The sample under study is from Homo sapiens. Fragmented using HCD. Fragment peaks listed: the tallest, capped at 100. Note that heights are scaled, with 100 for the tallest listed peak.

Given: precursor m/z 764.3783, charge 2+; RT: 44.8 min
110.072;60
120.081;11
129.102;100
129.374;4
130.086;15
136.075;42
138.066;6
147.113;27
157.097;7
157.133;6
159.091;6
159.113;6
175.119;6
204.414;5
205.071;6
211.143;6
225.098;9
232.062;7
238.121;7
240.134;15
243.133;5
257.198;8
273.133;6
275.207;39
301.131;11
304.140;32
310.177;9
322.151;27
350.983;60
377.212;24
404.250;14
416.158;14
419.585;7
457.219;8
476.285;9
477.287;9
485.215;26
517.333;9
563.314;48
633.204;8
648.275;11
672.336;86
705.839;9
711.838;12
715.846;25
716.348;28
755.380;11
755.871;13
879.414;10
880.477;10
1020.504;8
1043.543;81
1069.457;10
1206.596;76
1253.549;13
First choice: PSHYYESFLEKK (prob. 99%)
Modified residues: none
Calculated mass: 1526.7405 Da
Backbone bonds with an ion: 9 of 11
Protein: Signal-transducing adaptor protein 2 (STAP2, Q9UGK3)
Protein's organism: Homo sapiens
Neutral mass: 1526.742 Da
Interpreted peaks: imm. H at 110.072, imm. F at 120.081, y1-H2O at 129.102, y1-NH3 at 130.086, imm. Y at 136.075, y1 at 147.113, a2 at 157.097, int. SH at 225.098, int. LE at 243.133, y2-H2O at 257.198, int. HY-CO at 273.133, y2 at 275.207, int. HY at 301.131, b3-H2O at 304.140, b3 at 322.151, y3 at 404.250, a4 at 457.219, b4 at 485.215, y4 at 517.333, b5 at 648.275, y10++ at 672.336, y11++ at 715.846, y11++ 13C at 716.348, precursor-NH3++ at 755.871, y7 at 880.477, y8 at 1043.543, y9 at 1206.596, b10 at 1253.549